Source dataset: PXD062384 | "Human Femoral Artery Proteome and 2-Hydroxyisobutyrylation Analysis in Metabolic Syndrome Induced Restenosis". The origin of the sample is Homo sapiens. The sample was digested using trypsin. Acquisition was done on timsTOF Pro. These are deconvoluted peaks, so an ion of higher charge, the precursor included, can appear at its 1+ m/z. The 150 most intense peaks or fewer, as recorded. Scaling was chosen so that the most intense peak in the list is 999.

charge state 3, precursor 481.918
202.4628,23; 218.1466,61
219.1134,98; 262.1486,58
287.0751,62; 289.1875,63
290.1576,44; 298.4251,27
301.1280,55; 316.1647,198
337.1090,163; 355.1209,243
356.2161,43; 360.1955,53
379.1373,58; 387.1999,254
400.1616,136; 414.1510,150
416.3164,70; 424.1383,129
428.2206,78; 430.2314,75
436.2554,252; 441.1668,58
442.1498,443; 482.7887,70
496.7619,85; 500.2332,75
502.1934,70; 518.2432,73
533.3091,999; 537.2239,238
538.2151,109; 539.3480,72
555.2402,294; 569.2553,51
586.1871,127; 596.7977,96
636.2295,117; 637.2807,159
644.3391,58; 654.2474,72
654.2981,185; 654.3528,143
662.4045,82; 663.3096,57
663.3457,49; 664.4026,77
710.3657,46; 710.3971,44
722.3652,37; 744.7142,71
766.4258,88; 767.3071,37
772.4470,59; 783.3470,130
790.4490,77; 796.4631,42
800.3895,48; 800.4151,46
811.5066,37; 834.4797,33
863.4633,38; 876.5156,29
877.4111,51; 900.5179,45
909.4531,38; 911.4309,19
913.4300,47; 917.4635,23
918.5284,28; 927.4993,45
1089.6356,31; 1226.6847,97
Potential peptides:
  CNHSLVEKPFAAK (confident)
Elemental formula: C64H102N18O18S; Calculated mass: 1442.7340 Da; Matched intensity: 54%; From protein: Four and a half LIM domains protein 5 (FHL5, Q5TD97); Taxon: Homo sapiens; Measured neutral mass: 1442.732 Da; Stretches of unproven order: C1-N2, A12-K13
Peak labels: 218.1466 (y2), 219.1134 (internal-FA), 289.1875 (y3), 316.1647 (internal-PFA), 337.1090 (b3-H2O), 355.1209 (b3), 424.1383 (b4-H2O), 436.2554 (y4), 442.1498 (b4), 533.3091 (y5), 537.2239 (b5-H2O), 538.2151 (b5-NH3), 555.2402 (b5), 637.2807 (b6-NH3), 654.2981 (b6), 772.4470 (y7-H2O), 783.3470 (b7), 790.4490 (y7), 911.4309 (b8), 1089.6356 (y10), 1226.6847 (y11)